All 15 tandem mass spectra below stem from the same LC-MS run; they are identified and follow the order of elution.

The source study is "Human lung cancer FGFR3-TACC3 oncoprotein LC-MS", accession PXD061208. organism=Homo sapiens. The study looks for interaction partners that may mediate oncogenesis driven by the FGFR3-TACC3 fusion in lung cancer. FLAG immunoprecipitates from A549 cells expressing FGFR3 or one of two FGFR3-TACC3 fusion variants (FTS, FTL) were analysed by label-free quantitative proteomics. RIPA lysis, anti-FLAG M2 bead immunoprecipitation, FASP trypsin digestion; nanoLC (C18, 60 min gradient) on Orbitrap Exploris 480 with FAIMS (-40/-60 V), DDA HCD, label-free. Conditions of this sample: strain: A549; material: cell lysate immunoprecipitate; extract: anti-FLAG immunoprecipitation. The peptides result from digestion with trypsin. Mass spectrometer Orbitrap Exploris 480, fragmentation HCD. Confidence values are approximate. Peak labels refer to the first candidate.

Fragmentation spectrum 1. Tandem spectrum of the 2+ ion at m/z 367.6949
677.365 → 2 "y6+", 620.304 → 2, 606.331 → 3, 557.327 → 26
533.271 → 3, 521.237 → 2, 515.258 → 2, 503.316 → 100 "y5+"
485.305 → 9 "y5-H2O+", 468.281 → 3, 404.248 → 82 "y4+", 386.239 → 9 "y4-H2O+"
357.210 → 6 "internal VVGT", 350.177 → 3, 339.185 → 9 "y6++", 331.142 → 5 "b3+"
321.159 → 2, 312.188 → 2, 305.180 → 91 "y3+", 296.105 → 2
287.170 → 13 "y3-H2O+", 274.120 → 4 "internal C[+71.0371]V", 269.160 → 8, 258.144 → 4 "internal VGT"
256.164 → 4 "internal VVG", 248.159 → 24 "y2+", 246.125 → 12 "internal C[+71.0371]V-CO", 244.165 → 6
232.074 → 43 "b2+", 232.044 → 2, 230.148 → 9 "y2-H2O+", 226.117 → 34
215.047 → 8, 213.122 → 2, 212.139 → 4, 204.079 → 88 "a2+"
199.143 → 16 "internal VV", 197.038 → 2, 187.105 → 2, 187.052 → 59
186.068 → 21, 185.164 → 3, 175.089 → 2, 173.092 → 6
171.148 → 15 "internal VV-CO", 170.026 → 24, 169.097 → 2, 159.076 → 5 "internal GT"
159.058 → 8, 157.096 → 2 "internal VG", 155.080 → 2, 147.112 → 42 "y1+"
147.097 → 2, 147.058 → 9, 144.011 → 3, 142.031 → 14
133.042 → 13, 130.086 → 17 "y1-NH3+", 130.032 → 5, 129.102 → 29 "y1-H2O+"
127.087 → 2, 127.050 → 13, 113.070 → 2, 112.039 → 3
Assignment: GC[+71.0371]VVGTK - 0.90

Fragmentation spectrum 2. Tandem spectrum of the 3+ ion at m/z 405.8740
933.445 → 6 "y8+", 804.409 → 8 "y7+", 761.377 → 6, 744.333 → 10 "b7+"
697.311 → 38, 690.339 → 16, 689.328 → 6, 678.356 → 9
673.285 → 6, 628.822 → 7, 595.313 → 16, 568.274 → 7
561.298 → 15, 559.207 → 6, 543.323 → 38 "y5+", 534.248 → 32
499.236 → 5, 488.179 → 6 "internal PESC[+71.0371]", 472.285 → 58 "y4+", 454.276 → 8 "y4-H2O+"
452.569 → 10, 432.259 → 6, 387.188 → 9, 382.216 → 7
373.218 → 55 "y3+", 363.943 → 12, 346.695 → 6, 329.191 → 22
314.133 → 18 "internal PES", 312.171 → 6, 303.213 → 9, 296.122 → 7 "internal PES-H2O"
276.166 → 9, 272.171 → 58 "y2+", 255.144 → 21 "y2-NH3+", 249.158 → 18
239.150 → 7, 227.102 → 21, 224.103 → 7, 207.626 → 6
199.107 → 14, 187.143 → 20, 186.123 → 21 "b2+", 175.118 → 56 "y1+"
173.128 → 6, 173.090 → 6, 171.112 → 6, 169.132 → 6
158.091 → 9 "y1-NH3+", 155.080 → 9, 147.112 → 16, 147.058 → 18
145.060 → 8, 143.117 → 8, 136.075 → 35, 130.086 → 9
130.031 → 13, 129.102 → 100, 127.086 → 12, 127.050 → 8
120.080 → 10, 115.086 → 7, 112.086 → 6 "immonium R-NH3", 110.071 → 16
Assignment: GKPESC[+71.0371]AVTPR - 0.90

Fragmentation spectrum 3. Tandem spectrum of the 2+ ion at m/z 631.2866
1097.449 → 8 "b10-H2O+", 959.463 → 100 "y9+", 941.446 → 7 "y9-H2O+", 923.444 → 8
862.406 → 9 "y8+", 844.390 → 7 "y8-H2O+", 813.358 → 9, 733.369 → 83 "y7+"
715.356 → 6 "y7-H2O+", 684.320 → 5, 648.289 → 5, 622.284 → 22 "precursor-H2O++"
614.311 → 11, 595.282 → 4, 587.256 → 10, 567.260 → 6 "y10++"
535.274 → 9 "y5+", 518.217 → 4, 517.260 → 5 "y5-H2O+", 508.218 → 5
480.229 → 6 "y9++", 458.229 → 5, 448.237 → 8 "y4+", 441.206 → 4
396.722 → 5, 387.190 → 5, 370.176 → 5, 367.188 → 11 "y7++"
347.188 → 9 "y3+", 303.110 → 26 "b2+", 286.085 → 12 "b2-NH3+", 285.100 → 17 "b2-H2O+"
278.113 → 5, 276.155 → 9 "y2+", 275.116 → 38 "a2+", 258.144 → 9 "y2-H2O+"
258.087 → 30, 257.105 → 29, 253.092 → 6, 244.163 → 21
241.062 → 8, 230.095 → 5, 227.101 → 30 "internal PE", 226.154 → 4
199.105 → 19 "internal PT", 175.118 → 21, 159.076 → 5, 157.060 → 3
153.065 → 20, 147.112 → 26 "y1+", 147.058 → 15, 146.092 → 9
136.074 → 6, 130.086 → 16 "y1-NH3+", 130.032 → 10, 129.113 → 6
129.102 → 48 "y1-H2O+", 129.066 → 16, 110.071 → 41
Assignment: QC[+71.0371]PEPTSTAEK - 0.90

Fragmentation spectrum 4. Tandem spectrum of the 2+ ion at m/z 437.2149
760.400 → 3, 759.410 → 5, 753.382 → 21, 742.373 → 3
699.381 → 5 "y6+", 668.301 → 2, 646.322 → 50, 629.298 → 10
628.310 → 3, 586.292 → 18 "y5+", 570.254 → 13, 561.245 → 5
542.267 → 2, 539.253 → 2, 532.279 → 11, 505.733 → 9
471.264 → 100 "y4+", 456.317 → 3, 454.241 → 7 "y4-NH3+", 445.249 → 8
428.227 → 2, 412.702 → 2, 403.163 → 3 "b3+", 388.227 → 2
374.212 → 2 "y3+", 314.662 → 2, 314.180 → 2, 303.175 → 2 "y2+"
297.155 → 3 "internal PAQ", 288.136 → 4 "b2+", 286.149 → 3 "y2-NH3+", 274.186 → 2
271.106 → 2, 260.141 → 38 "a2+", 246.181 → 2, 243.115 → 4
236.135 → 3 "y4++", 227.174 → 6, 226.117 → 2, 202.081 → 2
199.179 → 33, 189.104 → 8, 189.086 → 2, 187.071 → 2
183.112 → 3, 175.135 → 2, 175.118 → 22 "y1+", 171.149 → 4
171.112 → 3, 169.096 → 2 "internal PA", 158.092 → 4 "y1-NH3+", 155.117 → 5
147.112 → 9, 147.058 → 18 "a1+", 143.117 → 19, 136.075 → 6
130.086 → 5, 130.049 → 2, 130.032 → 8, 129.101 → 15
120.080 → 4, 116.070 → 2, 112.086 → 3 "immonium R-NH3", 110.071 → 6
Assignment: C[+71.0371]LDPAQR - 0.90
Apparently also in the isolation window: LINSGGGVR (2+), giving 227.174 (b2+); 274.186 (y2+); 388.227 (y4+); 445.249 (y5+); 532.279 (y6+); 646.322 (y7+); 759.410 (y8+)

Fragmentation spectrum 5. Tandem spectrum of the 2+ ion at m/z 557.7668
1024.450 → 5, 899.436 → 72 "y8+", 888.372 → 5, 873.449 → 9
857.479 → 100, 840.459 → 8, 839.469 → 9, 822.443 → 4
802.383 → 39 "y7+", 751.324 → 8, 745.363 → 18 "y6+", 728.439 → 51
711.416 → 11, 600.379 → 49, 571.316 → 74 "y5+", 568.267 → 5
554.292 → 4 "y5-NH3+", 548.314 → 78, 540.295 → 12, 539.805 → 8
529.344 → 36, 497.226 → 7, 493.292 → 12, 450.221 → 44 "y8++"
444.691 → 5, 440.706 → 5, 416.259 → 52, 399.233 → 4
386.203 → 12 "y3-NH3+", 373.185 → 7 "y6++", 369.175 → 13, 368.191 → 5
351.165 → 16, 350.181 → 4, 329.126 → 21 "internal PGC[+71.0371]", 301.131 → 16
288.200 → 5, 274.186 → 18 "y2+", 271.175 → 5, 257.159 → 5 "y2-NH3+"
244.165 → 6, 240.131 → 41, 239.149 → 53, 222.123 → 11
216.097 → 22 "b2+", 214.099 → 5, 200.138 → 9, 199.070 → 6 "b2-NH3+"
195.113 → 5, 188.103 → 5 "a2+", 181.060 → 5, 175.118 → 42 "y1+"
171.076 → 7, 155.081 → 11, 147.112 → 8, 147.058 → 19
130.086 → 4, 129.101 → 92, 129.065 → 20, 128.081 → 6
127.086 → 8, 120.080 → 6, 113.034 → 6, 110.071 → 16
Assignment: TNPGC[+71.0371]PAEVR - 0.90

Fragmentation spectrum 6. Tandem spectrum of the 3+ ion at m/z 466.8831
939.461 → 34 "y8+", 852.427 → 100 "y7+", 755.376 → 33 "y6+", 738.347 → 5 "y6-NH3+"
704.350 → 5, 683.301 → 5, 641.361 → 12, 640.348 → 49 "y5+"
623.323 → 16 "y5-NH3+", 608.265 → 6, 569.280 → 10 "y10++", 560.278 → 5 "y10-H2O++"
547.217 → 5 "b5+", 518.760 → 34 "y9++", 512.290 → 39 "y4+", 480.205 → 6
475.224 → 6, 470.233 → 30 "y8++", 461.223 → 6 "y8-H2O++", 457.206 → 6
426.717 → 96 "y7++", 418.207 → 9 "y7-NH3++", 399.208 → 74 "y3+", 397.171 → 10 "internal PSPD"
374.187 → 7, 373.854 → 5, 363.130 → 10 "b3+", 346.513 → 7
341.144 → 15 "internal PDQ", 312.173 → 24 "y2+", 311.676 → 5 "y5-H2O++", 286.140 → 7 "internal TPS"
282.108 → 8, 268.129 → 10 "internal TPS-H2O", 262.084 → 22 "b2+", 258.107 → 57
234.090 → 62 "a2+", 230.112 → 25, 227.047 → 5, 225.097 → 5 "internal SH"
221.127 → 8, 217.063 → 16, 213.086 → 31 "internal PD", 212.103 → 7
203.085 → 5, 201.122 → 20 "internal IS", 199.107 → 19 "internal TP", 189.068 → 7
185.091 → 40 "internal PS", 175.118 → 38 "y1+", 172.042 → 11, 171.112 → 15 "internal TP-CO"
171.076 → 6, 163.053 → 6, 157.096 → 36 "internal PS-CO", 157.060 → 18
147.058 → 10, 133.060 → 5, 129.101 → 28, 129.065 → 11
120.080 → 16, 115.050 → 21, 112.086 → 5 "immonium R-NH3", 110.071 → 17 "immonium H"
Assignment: SC[+71.0371]TPSPDQISHR - 0.90

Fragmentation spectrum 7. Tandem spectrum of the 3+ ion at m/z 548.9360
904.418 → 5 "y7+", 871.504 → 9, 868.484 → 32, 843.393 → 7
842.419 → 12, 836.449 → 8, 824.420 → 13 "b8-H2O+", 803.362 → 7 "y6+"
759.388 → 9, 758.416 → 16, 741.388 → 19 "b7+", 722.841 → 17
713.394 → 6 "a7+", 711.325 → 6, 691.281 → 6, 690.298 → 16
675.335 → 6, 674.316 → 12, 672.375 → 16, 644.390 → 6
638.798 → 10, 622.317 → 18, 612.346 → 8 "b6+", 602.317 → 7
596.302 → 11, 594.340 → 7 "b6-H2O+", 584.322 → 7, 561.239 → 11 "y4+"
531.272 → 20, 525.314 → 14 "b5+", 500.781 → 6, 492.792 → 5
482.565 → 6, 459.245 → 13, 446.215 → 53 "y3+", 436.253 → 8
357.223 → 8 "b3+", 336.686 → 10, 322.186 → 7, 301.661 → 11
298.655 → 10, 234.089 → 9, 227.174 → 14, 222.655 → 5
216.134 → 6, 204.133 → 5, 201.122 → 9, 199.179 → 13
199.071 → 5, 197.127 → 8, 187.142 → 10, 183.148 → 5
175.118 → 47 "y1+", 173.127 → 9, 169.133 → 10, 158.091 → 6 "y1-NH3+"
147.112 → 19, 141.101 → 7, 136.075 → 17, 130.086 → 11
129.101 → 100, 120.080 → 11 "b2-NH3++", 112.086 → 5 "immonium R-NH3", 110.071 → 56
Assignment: RVTPASETLEDPC[+71.0371]R - 0.90

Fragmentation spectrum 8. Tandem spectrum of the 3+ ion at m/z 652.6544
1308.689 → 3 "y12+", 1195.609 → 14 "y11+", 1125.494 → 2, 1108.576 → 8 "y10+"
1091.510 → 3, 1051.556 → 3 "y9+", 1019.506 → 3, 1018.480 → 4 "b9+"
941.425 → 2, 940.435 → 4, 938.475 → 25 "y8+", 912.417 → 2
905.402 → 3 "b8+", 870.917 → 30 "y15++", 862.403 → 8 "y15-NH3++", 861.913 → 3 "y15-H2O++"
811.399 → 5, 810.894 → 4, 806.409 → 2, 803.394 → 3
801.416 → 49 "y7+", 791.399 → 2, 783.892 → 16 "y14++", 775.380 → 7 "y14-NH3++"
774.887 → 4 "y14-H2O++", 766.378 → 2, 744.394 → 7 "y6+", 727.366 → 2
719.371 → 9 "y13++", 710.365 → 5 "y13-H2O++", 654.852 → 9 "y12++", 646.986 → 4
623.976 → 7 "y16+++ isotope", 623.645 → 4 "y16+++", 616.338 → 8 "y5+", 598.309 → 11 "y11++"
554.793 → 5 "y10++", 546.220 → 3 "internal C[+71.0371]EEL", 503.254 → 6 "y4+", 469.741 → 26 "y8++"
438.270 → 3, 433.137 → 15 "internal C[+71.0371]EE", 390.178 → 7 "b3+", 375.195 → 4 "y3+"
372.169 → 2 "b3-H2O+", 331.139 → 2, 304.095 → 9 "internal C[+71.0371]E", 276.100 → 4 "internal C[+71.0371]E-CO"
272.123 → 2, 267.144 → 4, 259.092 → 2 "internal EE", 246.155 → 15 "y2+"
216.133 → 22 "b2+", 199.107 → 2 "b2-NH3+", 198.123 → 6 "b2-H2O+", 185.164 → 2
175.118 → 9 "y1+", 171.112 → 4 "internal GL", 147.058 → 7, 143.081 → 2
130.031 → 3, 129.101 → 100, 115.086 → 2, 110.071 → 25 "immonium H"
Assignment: SKC[+71.0371]EELSGLHGQLQEAR - 0.90

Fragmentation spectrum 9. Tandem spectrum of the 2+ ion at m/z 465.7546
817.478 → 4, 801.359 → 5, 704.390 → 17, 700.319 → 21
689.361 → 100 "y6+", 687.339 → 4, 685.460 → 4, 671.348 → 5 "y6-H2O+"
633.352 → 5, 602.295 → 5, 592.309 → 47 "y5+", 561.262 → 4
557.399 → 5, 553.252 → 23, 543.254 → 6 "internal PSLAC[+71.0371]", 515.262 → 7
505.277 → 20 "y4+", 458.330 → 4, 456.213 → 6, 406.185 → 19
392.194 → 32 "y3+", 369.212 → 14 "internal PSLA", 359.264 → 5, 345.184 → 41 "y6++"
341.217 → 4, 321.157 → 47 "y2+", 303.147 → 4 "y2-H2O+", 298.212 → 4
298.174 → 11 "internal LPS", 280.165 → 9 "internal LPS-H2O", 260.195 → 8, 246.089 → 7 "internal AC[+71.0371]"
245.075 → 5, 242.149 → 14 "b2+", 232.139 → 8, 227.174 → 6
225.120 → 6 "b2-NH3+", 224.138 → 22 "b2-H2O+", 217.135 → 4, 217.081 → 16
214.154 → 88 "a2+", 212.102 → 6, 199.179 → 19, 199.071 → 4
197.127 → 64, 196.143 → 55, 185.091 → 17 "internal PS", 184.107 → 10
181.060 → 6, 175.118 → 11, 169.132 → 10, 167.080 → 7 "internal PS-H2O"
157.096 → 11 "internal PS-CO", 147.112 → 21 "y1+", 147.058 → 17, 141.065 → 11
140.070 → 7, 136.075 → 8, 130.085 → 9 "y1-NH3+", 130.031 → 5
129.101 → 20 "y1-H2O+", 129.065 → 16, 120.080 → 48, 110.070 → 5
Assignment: QLPSLAC[+71.0371]K - 0.90

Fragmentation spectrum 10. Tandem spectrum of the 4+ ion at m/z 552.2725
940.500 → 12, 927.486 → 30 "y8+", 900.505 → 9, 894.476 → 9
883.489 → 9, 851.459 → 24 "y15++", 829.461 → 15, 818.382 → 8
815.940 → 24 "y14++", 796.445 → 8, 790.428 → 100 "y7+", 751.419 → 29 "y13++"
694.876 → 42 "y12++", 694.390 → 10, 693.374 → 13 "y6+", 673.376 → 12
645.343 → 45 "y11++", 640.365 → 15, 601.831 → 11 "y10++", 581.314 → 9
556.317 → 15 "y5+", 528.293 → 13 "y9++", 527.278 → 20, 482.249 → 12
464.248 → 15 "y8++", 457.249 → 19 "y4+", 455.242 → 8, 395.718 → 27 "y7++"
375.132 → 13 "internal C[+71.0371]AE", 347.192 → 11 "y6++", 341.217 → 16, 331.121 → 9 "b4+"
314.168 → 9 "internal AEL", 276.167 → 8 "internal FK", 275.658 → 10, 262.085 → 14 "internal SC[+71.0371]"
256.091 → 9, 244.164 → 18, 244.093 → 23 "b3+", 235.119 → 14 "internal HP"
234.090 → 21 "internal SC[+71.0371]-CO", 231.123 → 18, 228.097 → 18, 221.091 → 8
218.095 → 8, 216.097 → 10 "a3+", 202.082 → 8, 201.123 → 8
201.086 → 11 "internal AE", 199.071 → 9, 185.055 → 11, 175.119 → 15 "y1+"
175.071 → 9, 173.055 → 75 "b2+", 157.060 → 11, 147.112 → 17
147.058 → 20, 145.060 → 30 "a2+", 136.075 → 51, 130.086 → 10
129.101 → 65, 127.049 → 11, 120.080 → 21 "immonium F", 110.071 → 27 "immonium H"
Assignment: DGASC[+71.0371]AELVSFKHPHVANPR - 0.90

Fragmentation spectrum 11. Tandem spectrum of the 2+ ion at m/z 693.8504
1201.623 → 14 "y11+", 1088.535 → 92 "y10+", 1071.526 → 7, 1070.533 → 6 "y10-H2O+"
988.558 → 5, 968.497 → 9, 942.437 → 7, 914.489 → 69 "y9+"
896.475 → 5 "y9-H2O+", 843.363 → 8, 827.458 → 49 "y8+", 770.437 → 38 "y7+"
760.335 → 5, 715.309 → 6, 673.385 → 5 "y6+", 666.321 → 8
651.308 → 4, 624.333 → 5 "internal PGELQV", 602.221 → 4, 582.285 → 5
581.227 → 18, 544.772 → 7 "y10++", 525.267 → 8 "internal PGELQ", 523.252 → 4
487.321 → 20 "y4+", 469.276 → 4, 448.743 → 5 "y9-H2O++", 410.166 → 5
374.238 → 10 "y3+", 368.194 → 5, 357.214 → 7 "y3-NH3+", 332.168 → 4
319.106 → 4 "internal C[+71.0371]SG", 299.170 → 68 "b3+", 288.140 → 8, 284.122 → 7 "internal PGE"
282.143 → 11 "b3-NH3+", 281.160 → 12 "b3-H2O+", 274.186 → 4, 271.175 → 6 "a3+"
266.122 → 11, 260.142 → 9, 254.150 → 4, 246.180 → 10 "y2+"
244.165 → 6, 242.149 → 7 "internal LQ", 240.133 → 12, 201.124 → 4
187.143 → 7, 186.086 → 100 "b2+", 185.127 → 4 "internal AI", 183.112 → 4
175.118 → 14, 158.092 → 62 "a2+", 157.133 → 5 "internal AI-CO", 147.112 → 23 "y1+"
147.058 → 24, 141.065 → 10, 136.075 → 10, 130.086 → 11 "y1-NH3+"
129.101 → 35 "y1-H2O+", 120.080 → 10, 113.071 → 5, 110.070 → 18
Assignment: NAIC[+71.0371]SGPGELQVK - 0.90

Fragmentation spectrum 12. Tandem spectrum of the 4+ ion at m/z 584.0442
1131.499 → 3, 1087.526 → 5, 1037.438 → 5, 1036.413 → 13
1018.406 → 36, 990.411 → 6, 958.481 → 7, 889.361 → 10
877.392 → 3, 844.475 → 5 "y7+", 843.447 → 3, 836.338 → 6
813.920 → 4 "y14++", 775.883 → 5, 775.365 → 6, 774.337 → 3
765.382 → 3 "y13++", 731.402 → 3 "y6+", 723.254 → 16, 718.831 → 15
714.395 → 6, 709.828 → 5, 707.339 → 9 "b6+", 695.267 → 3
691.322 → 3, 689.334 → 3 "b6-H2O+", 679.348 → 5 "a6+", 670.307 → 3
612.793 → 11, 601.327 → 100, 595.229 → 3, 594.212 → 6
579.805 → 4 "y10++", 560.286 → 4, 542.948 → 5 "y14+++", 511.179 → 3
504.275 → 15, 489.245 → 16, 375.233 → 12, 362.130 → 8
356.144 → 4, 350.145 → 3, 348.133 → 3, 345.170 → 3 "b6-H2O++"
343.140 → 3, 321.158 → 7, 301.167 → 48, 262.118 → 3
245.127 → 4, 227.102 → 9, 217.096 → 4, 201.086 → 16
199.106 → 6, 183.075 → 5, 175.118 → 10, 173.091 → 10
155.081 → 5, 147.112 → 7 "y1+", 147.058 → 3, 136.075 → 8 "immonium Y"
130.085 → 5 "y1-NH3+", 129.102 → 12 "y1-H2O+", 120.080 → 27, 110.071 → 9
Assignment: ARQYTSPEEIDAQLQAEKQK - 0.90

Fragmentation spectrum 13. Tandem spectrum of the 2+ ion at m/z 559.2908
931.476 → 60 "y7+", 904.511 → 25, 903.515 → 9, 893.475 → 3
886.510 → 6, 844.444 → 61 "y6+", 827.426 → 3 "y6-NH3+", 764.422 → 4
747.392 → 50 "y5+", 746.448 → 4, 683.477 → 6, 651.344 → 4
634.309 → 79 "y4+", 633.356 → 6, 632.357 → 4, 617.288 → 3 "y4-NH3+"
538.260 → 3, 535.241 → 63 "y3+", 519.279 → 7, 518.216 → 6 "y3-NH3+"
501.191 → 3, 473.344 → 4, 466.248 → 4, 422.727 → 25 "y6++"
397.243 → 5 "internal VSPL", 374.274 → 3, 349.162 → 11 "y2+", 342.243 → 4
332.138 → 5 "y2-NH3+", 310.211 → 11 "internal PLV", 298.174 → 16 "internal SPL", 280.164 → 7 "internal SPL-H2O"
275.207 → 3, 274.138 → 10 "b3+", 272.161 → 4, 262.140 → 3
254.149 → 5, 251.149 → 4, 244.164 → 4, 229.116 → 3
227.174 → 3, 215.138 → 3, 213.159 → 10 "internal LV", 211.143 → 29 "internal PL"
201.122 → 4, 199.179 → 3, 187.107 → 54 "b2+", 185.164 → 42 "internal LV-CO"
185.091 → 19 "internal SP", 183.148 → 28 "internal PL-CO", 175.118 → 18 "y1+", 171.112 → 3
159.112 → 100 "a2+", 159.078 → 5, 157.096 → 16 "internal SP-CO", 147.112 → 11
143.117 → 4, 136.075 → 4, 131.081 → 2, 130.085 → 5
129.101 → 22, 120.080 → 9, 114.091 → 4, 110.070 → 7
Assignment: SVSPLVWC[+71.0371]R - 0.90

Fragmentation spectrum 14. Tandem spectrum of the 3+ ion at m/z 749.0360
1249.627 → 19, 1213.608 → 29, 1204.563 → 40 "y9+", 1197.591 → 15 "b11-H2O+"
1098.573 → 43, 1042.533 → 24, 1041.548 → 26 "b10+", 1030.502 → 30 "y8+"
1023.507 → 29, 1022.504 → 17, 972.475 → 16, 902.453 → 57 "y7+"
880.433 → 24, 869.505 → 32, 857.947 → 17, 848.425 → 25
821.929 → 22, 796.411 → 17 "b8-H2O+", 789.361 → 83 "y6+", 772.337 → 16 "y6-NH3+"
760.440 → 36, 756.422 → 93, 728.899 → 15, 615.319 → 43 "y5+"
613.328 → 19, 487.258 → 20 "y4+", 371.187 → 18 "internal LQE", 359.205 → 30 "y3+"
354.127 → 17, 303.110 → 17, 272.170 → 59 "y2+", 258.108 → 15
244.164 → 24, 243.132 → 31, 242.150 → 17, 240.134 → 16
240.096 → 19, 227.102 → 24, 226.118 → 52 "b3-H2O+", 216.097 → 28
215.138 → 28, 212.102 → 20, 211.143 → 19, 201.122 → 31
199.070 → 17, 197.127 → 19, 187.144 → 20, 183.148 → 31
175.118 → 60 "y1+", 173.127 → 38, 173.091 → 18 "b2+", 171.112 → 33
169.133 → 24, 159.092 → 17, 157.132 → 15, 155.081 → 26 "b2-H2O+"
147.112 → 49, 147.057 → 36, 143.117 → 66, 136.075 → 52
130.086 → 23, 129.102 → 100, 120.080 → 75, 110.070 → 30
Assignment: ATALQEISQVC[+71.0371]QLC[+71.0371]QQSPR - 0.90

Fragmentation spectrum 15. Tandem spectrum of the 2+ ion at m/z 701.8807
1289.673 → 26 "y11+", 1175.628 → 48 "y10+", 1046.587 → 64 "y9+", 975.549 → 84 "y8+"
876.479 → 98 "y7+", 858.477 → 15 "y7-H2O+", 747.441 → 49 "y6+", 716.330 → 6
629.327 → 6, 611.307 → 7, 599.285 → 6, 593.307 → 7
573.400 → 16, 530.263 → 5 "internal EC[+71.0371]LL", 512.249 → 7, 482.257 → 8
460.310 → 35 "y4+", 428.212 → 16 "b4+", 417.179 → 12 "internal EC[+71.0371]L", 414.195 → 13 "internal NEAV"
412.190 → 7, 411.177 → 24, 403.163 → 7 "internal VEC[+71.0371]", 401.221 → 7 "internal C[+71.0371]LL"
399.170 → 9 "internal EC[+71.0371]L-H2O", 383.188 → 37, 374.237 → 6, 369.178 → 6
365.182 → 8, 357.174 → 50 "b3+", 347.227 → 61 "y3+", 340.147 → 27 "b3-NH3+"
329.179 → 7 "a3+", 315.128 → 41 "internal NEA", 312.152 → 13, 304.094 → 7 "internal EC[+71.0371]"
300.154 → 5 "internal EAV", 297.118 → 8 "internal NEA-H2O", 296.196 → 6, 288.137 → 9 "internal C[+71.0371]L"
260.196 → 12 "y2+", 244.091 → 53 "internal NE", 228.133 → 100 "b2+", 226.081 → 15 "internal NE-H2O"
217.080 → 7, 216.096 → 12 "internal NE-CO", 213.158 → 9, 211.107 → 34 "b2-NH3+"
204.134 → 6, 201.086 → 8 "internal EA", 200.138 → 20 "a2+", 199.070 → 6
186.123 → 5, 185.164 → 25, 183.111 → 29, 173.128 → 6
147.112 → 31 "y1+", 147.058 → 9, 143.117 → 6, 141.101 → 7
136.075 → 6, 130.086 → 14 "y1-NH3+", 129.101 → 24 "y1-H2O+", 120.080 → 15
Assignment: INEAVEC[+71.0371]LLSLK - 0.90